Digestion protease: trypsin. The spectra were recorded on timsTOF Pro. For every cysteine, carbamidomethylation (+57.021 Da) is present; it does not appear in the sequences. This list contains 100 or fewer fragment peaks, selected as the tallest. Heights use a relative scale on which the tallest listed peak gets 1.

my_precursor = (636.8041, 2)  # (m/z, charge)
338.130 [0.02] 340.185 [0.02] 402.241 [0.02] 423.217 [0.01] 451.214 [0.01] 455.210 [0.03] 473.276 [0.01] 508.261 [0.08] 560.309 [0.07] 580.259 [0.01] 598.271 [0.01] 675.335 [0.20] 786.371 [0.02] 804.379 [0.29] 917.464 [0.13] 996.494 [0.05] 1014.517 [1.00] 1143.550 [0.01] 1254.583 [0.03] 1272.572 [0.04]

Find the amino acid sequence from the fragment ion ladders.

Precursor neutral mass is 1271.594 Da (m/z 636.8041, charge state 2+).

For the y series, read from the C-terminus and start from water plus a proton (19.018):
y 402.241: +383.223 = unidentified residues
y 473.276: +71.035 = A
y 560.309: +87.033 = S
y 675.335: +115.026 = D
y 804.379: +129.044 = E
y 917.464: +113.085 = L/I
y 1014.517: +97.053 = P
y 1143.550: +129.033 = E
From the end of the y ladder to the whole peptide (MH+): 129.05 = E

Result: EEPLEDSA(383.223 Da), incomplete where a mass is shown. L = Leu or Ile.

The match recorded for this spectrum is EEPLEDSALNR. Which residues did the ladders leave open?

383.223 = LNR (calculated 383.228)
Peptide mass: 1271.599 Da (calculated).

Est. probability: 99%
Peak identities: 338.130 = b3-H2O | 340.185 = int. EPL | 402.241 = y3 | 451.214 = b4-H2O | 455.210 = int. PLED | 473.276 = y4 | 560.309 = y5 | 580.259 = b5-H2O | 598.271 = b5 | 675.335 = y6 | 786.371 = y7-H2O | 804.379 = y7 | 917.464 = y8 | 996.494 = y9-H2O | 1014.517 = y9 | 1143.550 = y10